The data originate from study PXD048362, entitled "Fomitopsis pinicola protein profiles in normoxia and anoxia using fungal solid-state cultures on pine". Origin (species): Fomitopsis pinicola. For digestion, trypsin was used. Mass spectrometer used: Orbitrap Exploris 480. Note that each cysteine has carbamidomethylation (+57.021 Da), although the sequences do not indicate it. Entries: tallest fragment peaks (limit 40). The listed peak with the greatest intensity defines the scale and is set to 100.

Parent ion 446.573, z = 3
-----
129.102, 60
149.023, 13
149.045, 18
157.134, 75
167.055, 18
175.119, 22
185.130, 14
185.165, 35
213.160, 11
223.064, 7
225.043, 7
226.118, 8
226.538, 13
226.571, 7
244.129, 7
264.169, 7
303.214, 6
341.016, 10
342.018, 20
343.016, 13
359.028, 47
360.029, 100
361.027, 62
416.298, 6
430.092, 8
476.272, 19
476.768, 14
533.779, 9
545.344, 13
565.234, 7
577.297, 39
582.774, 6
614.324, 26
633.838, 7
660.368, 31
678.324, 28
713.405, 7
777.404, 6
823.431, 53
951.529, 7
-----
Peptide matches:
1. ALSDKYDELKR, near certain
Modifications: none
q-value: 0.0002
Observed mass: 1336.697 Da
Peak assignments:
| m/z | ion |
|---|---|
| 157.13 | a2 |
| 175.12 | y1 |
| 185.13 | b2 |
| 264.17 | y4-H2O(2+) |
| 303.21 | y2 |
| 416.30 | y3 |
| 476.27 | y7(2+) |
| 533.78 | y8(2+) |
| 545.34 | y4 |
| 577.30 | y9(2+) |
| 633.84 | y10(2+) |
| 660.37 | y5 |
| 823.43 | y6 |
| 951.53 | y7 |